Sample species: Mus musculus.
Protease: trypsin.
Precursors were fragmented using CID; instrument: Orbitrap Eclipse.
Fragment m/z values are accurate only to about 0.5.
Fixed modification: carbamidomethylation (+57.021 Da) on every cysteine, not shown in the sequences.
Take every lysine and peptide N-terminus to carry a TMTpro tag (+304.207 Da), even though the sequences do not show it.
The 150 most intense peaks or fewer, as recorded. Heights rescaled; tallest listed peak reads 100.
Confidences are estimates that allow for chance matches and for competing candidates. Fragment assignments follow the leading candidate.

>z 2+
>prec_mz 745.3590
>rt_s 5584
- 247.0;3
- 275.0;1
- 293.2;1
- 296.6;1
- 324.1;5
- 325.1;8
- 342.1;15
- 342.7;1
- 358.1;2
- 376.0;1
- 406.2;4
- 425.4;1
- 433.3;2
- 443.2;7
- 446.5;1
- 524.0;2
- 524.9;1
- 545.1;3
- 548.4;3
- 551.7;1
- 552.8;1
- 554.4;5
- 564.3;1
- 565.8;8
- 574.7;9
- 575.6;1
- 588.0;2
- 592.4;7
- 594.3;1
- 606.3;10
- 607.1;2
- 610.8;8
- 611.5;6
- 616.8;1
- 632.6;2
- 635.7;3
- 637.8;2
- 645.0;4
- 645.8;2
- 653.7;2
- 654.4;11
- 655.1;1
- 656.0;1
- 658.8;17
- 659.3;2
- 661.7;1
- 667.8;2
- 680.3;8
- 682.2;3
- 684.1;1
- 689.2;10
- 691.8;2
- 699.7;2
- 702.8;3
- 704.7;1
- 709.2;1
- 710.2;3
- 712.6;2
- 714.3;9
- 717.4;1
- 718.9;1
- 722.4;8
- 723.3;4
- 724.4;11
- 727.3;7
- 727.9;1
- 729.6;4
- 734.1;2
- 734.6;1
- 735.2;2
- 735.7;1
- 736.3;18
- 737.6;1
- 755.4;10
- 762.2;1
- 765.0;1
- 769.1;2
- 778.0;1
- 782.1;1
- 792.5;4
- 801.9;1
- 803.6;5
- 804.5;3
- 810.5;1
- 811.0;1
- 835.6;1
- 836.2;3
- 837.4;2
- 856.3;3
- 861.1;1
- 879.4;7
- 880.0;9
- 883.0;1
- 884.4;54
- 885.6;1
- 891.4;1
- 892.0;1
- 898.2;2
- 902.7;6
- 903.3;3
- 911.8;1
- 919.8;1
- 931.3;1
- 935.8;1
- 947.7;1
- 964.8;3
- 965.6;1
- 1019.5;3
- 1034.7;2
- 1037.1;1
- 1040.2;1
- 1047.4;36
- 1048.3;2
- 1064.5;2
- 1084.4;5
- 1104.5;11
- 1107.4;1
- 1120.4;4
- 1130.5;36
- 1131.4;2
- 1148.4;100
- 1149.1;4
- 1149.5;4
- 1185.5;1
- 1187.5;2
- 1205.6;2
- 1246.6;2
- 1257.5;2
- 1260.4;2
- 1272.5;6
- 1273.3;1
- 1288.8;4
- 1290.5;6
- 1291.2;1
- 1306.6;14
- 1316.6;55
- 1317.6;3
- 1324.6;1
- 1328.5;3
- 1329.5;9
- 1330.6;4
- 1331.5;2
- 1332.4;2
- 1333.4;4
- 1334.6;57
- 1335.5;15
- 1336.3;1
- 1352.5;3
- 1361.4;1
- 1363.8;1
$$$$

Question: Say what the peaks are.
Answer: [(342.1, "y2"), (443.2, "y3"), (606.3, "y4"), (735.2, "y5"), (1084.4, "y7"), (406.2, "b1"), (592.4, "b2"), (755.4, "b3"), (884.4, "b4"), (1047.4, "b5"), (1148.4, "b6"), (1334.6, "b7"), (324.1, "y2-H2O"), (1130.5, "b6-H2O"), (1316.6, "b7-H2O"), (727.3, "a3"), (1306.6, "a7"), (736.3, "prec-H2O^2"), (607.1, "y4 iso1"), (885.6, "b4 iso1"), (1048.3, "b5 iso1"), (1131.4, "b6-H2O iso1"), (1317.6, "b7-H2O iso1"), (1335.5, "b7 iso1")]

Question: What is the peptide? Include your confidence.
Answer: {"TWYEYTWH": 0.99}